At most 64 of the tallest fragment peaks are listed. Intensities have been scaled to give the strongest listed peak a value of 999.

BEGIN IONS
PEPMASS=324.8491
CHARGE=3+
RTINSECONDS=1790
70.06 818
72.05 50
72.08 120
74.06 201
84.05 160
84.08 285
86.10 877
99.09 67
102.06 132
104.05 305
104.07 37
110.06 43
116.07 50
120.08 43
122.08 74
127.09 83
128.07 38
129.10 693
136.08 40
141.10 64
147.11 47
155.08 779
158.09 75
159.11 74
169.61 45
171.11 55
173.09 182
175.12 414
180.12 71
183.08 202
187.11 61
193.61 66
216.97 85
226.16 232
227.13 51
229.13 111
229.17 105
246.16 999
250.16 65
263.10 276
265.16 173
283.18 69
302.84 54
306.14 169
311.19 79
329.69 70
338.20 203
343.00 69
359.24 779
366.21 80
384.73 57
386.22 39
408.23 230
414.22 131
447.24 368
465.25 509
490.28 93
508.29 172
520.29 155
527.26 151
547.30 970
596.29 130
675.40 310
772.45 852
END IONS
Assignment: EAPKGMLAR
Conf.: near certain
Modifications: none
Monoisotopic mass: 971.5222 Da
Bonds covered: 7 of 8
Neutral mass: 971.525 Da
Order taken from the database: E1-A2
Ions assigned: immonium P (70.06), immonium E-H2O (84.05), immonium K-NH3 (84.08), immonium L/I (86.10), a1 (102.06), immonium M (104.05), y1-NH3 (158.09), a2 (173.09), y1 (175.12), y3^2 (180.12), b2-H2O (183.08), PK internal (226.16), y2-NH3 (229.13), y2 (246.16), PKG internal (283.18), y6-NH3^2 (329.69), y6^2 (338.20), y3 (359.24), b4-H2O (408.23), PKGM internal (414.22), b5-H2O (465.25), y4 (490.28), y5 (547.30), b6-H2O (596.29), y6 (675.40), y7 (772.45)

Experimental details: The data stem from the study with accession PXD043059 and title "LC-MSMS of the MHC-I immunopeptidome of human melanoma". Source species: Homo sapiens. Experimental condition: extract: MHC class I immunoprecipitated peptides. The peptides under study were measured in the absence of a protease digestion step. Tandem mass spectra were obtained on orbitrap.